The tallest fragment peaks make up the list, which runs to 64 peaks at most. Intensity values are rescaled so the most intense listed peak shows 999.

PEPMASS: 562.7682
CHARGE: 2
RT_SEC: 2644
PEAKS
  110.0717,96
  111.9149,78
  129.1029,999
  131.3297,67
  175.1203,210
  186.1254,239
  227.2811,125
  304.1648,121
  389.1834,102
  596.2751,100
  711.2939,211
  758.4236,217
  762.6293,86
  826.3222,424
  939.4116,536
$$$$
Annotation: 175.1203 y1; 304.1648 y2; 596.2751 y4; 711.2939 y5; 826.3222 y6; 939.4116 y7; 186.1254 b2
Ranked matches:
- GKLDDYQ[Deamidated]ER, probability 0.98
Elemental formula: C47H73N13O19 | Calculated mass: 1123.5146 Da | Mass error: +6.5 ppm | Intensity explained: 51% | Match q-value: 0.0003 | From protein: Caprin-1 (CAPRIN1, Q14444) | Location: 73-81 | Organism: Homo sapiens | Measured neutral mass: 1123.522 Da | Order not shown by the fragments: G1-K2, Y6-Q7

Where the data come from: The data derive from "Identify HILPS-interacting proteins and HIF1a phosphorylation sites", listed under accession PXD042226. Sampled organism(s): Homo sapiens. Experimental condition: material: RNA pull-down eluate; treatment: bait: biotinylated sense HILPS RNA. Cleavage enzyme: trypsin. The measurements used Q Exactive as the mass spectrometer and HCD for fragmentation.